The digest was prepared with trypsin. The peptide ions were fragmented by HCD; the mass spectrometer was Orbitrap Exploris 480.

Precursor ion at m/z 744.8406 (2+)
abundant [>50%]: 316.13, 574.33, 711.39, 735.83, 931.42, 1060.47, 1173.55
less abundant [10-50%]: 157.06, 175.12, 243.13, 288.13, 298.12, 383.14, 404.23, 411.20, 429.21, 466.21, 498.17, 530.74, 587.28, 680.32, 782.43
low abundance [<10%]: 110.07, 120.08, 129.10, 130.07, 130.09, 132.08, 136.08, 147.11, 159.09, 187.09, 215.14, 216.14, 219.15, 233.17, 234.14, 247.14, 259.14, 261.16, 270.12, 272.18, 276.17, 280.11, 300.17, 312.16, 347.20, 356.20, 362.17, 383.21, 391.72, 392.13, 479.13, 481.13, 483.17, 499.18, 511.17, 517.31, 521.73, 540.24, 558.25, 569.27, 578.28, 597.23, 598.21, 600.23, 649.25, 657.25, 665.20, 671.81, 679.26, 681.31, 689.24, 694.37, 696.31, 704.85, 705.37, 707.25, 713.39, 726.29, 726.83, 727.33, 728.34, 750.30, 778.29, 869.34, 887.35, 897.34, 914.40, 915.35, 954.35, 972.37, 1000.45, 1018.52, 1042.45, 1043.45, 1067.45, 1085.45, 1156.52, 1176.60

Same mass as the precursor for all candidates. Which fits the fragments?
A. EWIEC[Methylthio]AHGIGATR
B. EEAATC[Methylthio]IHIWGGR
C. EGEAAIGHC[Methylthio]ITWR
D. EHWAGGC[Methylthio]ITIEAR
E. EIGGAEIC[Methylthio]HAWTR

A fits best. b and y ions matched in the spectrum: 25 for A, 2 for B, 4 for C, 2 for D and 4 for E.

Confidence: secure, 99%
Peaks accounted for: imm H 110.07, imm W 159.09, y1 175.12, int(IE-CO) 215.14, int(IE) 243.13, y2-NH3 259.14, int(WI-CO) 272.18, y2 276.17, a2 288.13, b2-H2O 298.12, int(WI) 300.17, b2 316.13, y3 347.20, y7^2+ 356.20, y8-NH3^2+ 383.21, y8^2+ 391.72, int(IEC[Methylthio]) 392.13, y4 404.23, b3-H2O 411.20, b3 429.21, y9^2+ 466.21, y5 517.31, y10-H2O^2+ 521.73, y10^2+ 530.74, b4-H2O 540.24, b4 558.25, y6 574.33, y11-H2O^2+ 578.28, y11^2+ 587.28, y12-NH3^2+ 671.81, a5 679.26, y12^2+ 680.32, b5-H2O 689.24, y7-NH3 694.37, b5 707.25, y7 711.39, precursor-H2O^2+ 735.83, a6 750.30, b6 778.29, y8 782.43, a7 887.35, b7-H2O 897.34, y9-NH3 914.40, b7 915.35, y9 931.42, b8 972.37, y10-H2O 1042.45, y10-NH3 1043.45, y10 1060.47, b9-H2O 1067.45, b9 1085.45, y11-NH3 1156.52, y11 1173.55